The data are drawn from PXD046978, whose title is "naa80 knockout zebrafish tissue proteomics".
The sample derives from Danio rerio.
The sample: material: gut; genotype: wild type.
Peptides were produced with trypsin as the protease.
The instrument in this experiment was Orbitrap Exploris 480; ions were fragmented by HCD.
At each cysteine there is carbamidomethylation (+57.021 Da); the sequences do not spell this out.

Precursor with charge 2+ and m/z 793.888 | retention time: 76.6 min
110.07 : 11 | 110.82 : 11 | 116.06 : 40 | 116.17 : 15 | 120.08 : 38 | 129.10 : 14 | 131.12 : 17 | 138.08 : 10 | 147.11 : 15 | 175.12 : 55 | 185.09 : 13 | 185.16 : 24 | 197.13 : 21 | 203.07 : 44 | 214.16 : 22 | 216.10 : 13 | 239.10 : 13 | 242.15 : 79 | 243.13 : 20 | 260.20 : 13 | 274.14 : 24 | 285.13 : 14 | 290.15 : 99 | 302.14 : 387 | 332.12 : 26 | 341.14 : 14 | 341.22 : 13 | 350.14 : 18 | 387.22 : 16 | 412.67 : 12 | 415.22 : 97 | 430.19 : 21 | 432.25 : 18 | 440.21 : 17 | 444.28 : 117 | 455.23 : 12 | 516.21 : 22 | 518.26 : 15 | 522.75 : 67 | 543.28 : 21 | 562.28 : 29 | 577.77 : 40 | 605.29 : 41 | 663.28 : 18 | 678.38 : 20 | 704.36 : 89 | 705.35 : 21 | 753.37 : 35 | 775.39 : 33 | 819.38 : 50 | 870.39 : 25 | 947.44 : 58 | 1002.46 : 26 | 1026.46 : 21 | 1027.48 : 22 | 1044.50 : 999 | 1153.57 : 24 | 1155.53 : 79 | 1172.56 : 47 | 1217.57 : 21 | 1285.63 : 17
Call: SDVLQPGADVSLDDR, probability 0.99
Mods: none; Share of listed intensity explained: 75%; Backbone bonds with an ion: 11 of 14; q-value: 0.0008; Source protein: SEC24 homolog C, COPII coat complex component (sec24c, A0A0R4IAZ9); Location: 1120-1134; Protein's organism: Danio rerio; Precursor neutral mass: 1585.761 Da; Residues whose order the peaks leave open: S1-D2, G7-A8, L12-D13
Fragment annotation: 175.12 [y1+], 203.07 [b2+], 214.16 [internal LQ-CO], 242.15 [internal LQ], 274.14 [a3+], 290.15 [y2+], 302.14 [b3+], 341.14 [internal PGAD], 341.22 [internal VLQ], 387.22 [a4+], 415.22 [b4+], 440.21 [internal PGADV], 518.26 [y4+], 522.75 [y10++], 543.28 [b5+], 577.77 [y11-H2O++], 605.29 [y5+], 704.36 [y6+], 819.38 [y7+], 947.44 [y9+], 1027.48 [y10-NH3+], 1044.50 [y10+], 1155.53 [y11-NH3+], 1172.56 [y11+], 1285.63 [y12+]